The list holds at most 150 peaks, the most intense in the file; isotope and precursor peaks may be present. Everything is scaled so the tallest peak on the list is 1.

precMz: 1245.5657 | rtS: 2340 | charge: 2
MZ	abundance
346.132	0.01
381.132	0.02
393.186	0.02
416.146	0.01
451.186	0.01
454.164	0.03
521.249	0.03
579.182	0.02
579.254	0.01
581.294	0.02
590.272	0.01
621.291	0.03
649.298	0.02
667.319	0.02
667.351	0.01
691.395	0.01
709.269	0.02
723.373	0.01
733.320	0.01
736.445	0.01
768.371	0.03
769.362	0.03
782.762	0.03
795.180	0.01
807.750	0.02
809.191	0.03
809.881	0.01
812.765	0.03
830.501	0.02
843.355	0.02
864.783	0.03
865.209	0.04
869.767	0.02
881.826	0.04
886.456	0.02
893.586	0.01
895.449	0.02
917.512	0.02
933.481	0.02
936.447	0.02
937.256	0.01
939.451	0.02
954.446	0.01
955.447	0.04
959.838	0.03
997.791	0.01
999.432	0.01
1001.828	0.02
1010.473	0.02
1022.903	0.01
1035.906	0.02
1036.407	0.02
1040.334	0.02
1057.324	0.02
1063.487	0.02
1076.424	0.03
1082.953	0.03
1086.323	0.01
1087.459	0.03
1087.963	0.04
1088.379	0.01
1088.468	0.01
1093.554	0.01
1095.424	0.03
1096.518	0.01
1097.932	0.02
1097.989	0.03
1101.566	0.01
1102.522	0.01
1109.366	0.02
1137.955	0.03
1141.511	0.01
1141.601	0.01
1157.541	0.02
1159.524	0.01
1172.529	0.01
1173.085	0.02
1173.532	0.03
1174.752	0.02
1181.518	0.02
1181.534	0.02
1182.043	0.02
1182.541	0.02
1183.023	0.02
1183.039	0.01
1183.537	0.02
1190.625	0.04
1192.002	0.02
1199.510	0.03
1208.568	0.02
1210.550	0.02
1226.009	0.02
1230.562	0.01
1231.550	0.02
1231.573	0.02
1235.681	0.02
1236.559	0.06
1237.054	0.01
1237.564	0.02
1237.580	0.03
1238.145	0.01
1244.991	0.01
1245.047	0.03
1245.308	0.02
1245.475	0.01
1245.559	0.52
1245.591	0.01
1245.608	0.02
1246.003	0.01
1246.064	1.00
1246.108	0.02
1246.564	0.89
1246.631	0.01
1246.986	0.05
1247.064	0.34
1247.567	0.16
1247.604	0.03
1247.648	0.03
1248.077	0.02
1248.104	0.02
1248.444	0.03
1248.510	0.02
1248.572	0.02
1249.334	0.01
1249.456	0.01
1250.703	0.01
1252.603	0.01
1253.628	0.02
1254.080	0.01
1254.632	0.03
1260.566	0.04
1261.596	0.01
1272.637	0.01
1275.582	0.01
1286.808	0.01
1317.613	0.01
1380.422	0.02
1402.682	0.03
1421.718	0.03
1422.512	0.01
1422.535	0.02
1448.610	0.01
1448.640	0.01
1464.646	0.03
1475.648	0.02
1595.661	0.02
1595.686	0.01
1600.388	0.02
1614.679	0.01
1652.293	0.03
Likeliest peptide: AGPGQGAQTWFESYDC[Carbamidomethyl]SNFVLR, 90%
Formula: C110H156N30O35S | Calculated mass: 2489.1070 Da | Mass error: +3.9 ppm | Explained intensity: 17% | Cleavages seen: 8 of 21 | Source protein: Bis(monoacylglycero)phosphate synthase CLN5 (Cln5, Q3UMW8) | Protein's organism: Mus musculus | Order not shown by the fragments: A1-G2, P3-Q8, F11-E12, C16-R22
Peak identities: 1245.56 parent²⁺ | 1236.56 parent-H2O²⁺ | 1260.57 y10 | 521.25 b7-H2O | 1173.53 y9 | 768.37 b9 | 649.30 b8-H2O | 1182.54 y20²⁺ 13C2 | 1237.56 parent-H2O²⁺ 13C2 | 895.45 y7 | 1181.53 y20²⁺ | 667.32 b8 | 393.19 b5-H2O | 936.45 b10-H2O | 1010.47 y8 | 1182.04 y20²⁺ 13C | 1172.53 y20-H2O²⁺ | 1595.69 b15 | 1237.05 parent-H2O²⁺ 13C | 1230.56 b12 | 954.45 b10 | 1183.04 y20²⁺ 13C3

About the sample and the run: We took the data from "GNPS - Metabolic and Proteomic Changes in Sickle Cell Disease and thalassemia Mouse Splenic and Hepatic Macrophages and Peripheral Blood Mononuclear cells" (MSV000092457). The sample is from Mus musculus. Sample conditions: material: spleen macrophages; health: beta-thalassemia; genotype: Hbbth3/+ (heterozygous beta1/beta2 globin deletion). Digest: trypsin. Source instrument: timsTOF Pro 2.